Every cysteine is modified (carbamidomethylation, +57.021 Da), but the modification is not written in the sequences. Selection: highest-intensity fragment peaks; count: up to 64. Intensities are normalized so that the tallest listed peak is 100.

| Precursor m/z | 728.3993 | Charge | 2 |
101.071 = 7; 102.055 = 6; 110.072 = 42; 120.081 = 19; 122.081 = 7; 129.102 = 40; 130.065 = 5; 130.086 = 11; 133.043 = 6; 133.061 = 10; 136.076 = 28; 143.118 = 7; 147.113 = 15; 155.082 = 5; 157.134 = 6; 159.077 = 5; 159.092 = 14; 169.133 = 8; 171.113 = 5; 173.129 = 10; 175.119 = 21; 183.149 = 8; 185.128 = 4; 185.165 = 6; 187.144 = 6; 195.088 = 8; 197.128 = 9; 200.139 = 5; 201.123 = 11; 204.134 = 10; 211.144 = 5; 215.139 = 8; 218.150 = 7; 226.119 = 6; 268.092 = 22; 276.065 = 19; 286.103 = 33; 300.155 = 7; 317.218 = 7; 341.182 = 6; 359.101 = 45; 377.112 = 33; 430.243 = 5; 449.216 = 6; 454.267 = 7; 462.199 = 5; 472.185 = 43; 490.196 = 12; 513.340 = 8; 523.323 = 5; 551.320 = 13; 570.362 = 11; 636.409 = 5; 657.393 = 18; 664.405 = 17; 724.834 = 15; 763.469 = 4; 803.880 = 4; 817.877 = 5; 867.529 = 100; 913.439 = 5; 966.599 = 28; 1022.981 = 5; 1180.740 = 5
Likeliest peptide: DCTIVPISGPVIGK
Certainty: 0.99
Mods: only the fixed ones
Chemical formula: C64H110N16O20S
Precursor mass error: +2.6 ppm
Matched intensity: 59%
Cleavages seen: 10 of 13
From protein: 5-methylthioadenosine/S-adenosylhomocysteine deaminase (mtaD, Q2RJW1)
Position in protein: 8-21
Organism: Moorella thermoacetica
Observed mass: 1454.784 Da
Order taken from the database: D1-C2, P6-I7, P10-V11
Fragment matches:
101.071 = 7 unknown; 102.055 = 6 unknown; 110.072 = 42 unknown; 120.081 = 19 unknown; 122.081 = 7 unknown; 129.102 = 40 y1-18; 130.065 = 5 unknown; 130.086 = 11 y1-17; 133.043 = 6 imm C(cam); 133.061 = 10 unknown; 136.076 = 28 unknown; 143.118 = 7 internal IG-28; 147.113 = 15 y1; 155.082 = 5 internal GP; 157.134 = 6 unknown; 159.077 = 5 unknown; 159.092 = 14 unknown; 169.133 = 8 internal VP-28; 171.113 = 5 internal IG; 173.129 = 10 internal IS-28; 175.119 = 21 unknown; 183.149 = 8 internal PI-28; 185.128 = 4 unknown; 185.165 = 6 unknown; 187.144 = 6 internal TI-28; 195.088 = 8 unknown; 197.128 = 9 internal VP; 200.139 = 5 unknown; 201.123 = 11 internal IS; 204.134 = 10 y2; 211.144 = 5 internal PI; 215.139 = 8 internal TI; 218.150 = 7 unknown; 226.119 = 6 unknown; 268.092 = 22 unknown; 276.065 = 19 b2; 286.103 = 33 unknown; 300.155 = 7 unknown; 317.218 = 7 y3; 341.182 = 6 internal SGPV; 359.101 = 45 b3-18; 377.112 = 33 b3; 430.243 = 5 unknown; 449.216 = 6 unknown; 454.267 = 7 unknown; 462.199 = 5 a4; 472.185 = 43 b4-18; 490.196 = 12 b4; 513.340 = 8 y5; 523.323 = 5 unknown; 551.320 = 13 internal PISGPV; 570.362 = 11 y6; 636.409 = 5 unknown; 657.393 = 18 y7; 664.405 = 17 unknown; 724.834 = 15 unknown; 763.469 = 4 unknown; 803.880 = 4 unknown; 817.877 = 5 unknown; 867.529 = 100 y9; 913.439 = 5 unknown; 966.599 = 28 y10; 1022.981 = 5 unknown; 1180.740 = 5 y12

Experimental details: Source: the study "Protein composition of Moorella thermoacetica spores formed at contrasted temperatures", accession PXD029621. The sample material stems from Moorella thermoacetica ATCC 39073. Conditions of this sample: strain: ATCC 39073; material: spores; treatment: sporulation at 55 °C; medium: meat liver agar; extract: total spore protein extract. Peptides were generated by digestion with trypsin. Acquisition: HCD on Exactive Plus.